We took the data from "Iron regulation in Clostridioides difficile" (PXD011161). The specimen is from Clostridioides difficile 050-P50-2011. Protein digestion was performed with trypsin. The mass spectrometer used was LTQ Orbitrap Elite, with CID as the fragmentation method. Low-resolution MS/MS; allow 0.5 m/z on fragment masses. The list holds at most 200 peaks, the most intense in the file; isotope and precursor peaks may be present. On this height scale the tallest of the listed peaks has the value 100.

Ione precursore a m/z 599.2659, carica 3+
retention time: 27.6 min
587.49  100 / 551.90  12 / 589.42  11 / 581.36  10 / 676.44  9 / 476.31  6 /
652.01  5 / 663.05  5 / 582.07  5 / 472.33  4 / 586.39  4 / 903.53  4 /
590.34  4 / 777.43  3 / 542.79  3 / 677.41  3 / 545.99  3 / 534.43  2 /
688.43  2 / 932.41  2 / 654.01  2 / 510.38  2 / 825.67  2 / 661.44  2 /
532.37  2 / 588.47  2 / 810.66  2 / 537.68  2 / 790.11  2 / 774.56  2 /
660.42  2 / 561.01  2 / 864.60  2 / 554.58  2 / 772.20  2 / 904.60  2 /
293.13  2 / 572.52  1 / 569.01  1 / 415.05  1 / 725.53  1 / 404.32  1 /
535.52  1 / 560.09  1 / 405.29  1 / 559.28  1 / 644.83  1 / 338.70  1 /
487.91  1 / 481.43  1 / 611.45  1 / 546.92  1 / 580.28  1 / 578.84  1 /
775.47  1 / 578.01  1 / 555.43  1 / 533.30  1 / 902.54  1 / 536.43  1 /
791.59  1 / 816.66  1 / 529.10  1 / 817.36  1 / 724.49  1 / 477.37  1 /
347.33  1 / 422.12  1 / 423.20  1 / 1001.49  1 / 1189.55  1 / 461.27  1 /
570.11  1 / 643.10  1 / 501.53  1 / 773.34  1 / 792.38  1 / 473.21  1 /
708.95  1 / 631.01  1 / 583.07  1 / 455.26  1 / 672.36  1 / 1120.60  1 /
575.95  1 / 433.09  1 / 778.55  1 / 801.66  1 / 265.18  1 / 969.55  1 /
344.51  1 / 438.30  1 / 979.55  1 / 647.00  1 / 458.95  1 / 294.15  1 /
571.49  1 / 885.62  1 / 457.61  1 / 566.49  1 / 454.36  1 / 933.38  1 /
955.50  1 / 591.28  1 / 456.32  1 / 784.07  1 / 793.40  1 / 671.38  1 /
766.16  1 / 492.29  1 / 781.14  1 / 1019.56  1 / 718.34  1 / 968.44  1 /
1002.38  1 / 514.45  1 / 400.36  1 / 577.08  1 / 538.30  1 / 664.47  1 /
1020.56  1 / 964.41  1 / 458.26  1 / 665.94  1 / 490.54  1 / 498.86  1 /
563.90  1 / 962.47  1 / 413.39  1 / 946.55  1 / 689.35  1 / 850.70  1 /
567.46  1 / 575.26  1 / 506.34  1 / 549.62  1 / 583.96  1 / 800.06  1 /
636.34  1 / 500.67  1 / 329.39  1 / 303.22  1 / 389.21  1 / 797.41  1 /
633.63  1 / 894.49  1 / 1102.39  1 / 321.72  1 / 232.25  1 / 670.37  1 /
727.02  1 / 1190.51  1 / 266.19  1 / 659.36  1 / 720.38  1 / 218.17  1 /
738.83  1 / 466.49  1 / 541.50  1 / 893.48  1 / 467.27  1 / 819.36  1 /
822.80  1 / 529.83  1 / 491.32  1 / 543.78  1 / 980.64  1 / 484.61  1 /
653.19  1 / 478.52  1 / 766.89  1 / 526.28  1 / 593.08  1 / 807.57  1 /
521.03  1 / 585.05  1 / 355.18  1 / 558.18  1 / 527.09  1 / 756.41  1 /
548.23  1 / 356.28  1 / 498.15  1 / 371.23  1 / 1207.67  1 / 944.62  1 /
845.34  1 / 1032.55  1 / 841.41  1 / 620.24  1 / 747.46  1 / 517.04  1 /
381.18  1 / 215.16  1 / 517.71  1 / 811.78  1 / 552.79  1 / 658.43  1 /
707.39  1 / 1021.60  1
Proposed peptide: ASANQSEEDSTSLEEAK (confidence 0.99)
Elemental formula: C70H114N20O35
Precursor error: +0.2 ppm
Matched intensity: 24%
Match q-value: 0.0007
Source protein: PTS system mannitol-specific EIICB component (mtlA, Q185K8)
Position in protein: 341-357
Stretches of unproven order: A1-Q5, S6-E7, E8-D9, E14-A16
Marked peaks:
472.33  b5+
473.21  b5+ isotope
476.31  y4+
477.37  y4+ isotope
510.38  b10++
545.99  y10-H2O++
551.90  b11-H2O++
589.42  y5+
590.34  y5+ isotope
652.01  b13-H2O++
654.01  y12-H2O++
663.05  y12++
676.44  y6+
677.41  y6+ isotope
688.43  b7+
689.35  b7+ isotope
777.43  y7+
778.55  y7+ isotope
825.67  b16++
932.41  b9+
933.38  b9+ isotope